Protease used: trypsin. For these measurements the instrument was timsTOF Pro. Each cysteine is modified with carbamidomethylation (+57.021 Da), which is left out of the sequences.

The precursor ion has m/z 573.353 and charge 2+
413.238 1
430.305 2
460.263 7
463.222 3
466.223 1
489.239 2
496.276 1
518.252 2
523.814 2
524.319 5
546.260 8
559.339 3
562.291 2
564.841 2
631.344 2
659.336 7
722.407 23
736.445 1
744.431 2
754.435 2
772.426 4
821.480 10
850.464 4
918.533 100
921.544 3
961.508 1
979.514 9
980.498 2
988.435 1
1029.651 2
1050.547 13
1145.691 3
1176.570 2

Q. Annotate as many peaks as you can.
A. int(EGIL) (413.238), y4+ (430.305), int(YEGI) (463.222), y9++ (523.814), int(PVYEG) (546.260), y5+ (559.339), parent-NH3++ (564.841), int(PVYEGI) (659.336), y6+ (722.407), y7+ (821.480), y8+ (918.533), parent+ (1145.691)

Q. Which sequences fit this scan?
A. VKPVYEGILK, very strong